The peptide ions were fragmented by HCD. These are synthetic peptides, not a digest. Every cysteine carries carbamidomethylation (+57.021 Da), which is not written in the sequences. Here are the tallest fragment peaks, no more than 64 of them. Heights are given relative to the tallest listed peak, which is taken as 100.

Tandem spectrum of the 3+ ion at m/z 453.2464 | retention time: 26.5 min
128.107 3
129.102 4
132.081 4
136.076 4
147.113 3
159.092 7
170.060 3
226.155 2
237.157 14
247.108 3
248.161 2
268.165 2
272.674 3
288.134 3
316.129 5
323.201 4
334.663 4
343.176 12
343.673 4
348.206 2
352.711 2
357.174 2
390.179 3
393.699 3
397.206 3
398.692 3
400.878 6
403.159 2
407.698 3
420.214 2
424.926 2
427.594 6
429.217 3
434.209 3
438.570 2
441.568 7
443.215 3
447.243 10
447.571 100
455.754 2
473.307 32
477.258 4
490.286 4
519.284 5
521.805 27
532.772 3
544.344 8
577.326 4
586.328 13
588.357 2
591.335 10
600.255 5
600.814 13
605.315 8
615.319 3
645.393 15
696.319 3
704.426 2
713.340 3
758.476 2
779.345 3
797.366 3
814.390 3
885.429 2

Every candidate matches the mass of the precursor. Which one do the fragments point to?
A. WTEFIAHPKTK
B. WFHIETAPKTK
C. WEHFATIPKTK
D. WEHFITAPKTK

D

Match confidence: firm, 99%
Fragment ions: 447.57 precursor-NH3 3+ | 473.31 y4 | 521.81 y9 2+ | 645.39 y6 | 237.16 y4 2+ | 586.33 y10 2+ | 447.24 precursor-H2O 3+ | 544.34 y5 | 159.09 imm. W | 600.26 b4 | 316.13 b2 | 323.20 y6 2+ | 577.33 y10-H2O 2+ | 129.10 y1-H2O | 407.70 b6 2+ | 713.34 b5 | 443.22 b7 2+ | 398.69 b6-H2O 2+ | 288.13 a2 | 272.67 y5 2+ | 434.21 b7-H2O 2+ | 814.39 b6 | 147.11 y1 | 348.21 y9 3+ | 248.16 y2 | 758.48 y7 | 226.16 PK internal | 357.17 b5 2+ | 885.43 b7